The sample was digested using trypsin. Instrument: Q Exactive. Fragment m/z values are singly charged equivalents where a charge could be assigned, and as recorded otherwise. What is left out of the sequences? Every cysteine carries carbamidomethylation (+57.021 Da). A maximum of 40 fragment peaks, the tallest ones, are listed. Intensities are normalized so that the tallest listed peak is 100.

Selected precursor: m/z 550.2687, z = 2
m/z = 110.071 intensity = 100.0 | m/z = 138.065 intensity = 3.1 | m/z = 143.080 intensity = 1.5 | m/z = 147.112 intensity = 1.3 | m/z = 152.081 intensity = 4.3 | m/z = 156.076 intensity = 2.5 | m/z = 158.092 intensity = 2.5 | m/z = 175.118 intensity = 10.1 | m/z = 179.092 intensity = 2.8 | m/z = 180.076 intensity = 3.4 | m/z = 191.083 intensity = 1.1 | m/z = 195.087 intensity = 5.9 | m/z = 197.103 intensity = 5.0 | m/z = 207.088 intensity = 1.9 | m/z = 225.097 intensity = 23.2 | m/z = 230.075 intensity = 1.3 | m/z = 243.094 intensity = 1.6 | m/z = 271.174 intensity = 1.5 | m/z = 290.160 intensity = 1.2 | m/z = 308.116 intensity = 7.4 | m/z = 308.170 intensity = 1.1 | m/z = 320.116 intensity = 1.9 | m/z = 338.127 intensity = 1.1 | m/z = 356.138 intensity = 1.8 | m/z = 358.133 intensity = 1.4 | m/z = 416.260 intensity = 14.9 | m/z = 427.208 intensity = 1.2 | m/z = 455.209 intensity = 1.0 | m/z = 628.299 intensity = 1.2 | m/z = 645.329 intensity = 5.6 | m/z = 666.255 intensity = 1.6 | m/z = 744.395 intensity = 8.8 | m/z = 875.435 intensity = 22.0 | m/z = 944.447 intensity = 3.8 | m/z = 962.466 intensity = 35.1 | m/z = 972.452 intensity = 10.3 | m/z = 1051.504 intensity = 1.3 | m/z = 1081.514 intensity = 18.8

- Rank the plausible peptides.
  HSMVNDQLR
Probability correct: 99%
Competing matches: none in contention

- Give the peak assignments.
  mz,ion
110.071,H immonium
158.092,y1-17
175.118,y1
197.103,a2
207.088,b2-18
225.097,b2
230.075,internal-ND
271.174,y2-17
338.127,b3-18
356.138,b3
358.133,internal-NDQ
416.260,y3
427.208,a4
455.209,b4
628.299,y5-17
645.329,y5
744.395,y6
875.435,y7
962.466,y8

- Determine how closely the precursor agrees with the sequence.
  m/z calculated: 550.2693. Resulting error: -1.1 ppm.

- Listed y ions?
  y1, y3, y5, y6, y7 and y8.

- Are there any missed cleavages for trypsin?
  No site was missed.